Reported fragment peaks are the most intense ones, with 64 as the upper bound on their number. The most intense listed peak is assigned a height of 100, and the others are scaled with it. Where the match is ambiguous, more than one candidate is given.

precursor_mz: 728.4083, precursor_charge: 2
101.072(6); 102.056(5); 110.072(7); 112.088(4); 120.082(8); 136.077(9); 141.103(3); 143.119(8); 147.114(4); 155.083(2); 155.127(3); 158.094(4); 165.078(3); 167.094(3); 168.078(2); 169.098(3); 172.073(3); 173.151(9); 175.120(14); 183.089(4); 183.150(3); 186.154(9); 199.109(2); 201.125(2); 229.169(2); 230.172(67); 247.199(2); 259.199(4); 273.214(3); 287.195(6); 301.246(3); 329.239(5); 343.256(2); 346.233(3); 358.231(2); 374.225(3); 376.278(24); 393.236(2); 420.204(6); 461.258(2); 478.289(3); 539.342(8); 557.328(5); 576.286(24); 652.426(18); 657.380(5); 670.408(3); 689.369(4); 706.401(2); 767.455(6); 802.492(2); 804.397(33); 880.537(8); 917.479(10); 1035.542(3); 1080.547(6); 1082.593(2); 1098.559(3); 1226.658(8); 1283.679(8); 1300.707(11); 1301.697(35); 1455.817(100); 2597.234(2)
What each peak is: y1+ at 376.278, y2+ at 539.342, y3+ at 652.426, y4+ at 767.455, y5+ at 880.537, y7+ at 1082.593, b1+ at 287.195, b2+ at 374.225, b3+ at 461.258, b4+ at 576.286, b5+ at 689.369, b6+ at 804.397, b7+ at 917.479, b8+ at 1080.547, a1+ at 259.199, a2+ at 346.233, precursor+ at 1455.817, imm. Y at 136.077, cleaved tag at 230.172
Hits:
1. [TMT6plex]-GSSDIDLYK[TMT6plex] - 99%
Mods: a TMT 6/10/11-plex tag on the N-terminus and a TMT 6/10/11-plex tag on K9
Elemental formula: C59[13C]8H108N12[15N]2O21
Theoretical neutral mass: 1454.8023 Da
Share of listed intensity explained: 60%
From protein: Endolytic murein transglycosylase (mltG, Q0KBC1)
Residues whose order the peaks leave open: none

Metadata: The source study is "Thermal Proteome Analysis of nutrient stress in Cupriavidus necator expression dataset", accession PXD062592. The sample was sourced from Cupriavidus necator H16. Sample conditions: strain: H16; material: cells. Digestion of the proteins employed trypsin. MS/MS acquired on Q Exactive. Where isotope peaks gave a fragment's charge, it was converted to its singly charged m/z.